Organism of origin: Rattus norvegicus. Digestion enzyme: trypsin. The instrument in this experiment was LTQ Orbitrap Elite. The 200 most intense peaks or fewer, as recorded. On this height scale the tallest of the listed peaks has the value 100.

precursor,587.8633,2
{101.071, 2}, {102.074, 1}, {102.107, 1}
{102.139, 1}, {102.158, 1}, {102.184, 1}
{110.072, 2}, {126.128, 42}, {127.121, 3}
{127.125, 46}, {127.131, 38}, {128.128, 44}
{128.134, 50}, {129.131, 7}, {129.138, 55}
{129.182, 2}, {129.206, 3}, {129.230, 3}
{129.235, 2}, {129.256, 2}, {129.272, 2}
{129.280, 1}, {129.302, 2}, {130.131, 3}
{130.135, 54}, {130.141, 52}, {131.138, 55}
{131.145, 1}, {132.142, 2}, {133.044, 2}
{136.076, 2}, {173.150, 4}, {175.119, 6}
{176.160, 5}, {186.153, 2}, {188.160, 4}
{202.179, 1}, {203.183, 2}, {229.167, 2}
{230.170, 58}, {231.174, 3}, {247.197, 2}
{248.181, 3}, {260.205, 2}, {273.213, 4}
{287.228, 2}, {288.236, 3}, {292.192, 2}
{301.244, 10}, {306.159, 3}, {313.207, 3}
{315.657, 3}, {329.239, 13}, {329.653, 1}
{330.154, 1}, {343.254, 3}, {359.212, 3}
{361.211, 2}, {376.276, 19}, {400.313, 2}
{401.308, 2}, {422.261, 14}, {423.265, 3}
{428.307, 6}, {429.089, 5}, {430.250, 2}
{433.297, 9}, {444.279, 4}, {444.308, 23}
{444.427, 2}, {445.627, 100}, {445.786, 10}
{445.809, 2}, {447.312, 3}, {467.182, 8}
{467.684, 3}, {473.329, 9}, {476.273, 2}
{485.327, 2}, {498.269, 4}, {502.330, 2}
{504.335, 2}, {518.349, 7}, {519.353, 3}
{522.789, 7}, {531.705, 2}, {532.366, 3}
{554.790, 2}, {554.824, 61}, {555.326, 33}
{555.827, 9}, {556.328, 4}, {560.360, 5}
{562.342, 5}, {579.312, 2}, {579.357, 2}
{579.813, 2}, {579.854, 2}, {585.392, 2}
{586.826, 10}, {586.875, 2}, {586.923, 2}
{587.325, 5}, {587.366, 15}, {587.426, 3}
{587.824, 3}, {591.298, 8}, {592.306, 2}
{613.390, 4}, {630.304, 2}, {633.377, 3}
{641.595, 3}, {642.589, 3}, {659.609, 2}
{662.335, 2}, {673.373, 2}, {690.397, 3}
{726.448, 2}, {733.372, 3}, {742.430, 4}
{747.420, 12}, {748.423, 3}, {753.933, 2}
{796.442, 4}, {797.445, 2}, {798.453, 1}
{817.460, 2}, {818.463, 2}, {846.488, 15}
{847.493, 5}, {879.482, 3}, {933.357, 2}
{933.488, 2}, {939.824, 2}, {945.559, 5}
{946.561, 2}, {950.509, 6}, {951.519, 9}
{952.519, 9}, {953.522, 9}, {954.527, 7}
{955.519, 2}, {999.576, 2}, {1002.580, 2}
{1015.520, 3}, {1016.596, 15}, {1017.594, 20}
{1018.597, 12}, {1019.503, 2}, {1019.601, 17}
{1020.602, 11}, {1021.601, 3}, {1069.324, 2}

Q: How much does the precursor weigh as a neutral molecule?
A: Computed: 1173.712 Da. Method: (m/z − 1.00728) × 2.

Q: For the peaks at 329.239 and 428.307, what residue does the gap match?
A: They sit 99.068 apart, and that matches valine (V) (residue mass 99.068).

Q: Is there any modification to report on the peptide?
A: Yes. To be listed: a TMT 6/10/11-plex tag on the N-terminus and a TMT 6/10/11-plex tag on K7.

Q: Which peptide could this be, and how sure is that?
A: [TMT6plex]-VVGQEGK[TMT6plex]
ID confidence: 0.99
Runners-up: nothing close

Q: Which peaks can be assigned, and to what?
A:
| m/z | ion |
|---|---|
| 101.071 | imm. Q |
| 126.128 | tag reporter |
| 127.121 | tag reporter |
| 127.125 | tag reporter |
| 127.131 | tag reporter |
| 128.128 | tag reporter |
| 128.134 | tag reporter |
| 129.131 | tag reporter |
| 129.138 | tag reporter |
| 130.131 | tag reporter |
| 130.135 | tag reporter |
| 130.141 | tag reporter |
| 131.138 | tag reporter |
| 131.145 | tag reporter |
| 132.142 | tag reporter 13C |
| 230.170 | tag ion |
| 231.174 | tag ion 13C |
| 301.244 | a_1 |
| 329.239 | b_1 |
| 376.276 | y_1 |
| 400.313 | a_2 |
| 428.307 | b_2 |
| 433.297 | y_2 |
| 485.327 | b_3 |
| 562.342 | y_3 |
| 585.392 | a_4 |
| 613.390 | b_4 |
| 673.373 | y_4-NH3 |
| 690.397 | y_4 |
| 742.430 | b_5 |
| 747.420 | y_5 |
| 748.423 | y_5 13C |
| 846.488 | y_6 |
| 847.493 | y_6 13C |

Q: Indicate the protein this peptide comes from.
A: Dipeptidyl peptidase 3 (Dpp3, O55096), residues 203 to 209; number of other genes with the same peptide: 2.

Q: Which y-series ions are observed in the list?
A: y1, y2, y3, y4, y5 and y6.

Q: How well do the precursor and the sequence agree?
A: Expected m/z 587.8634; deviation -0.2 ppm.

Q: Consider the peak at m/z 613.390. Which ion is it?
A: m/z 613.390 is b_4: the first 4 residues (VVGQ), charge 1+.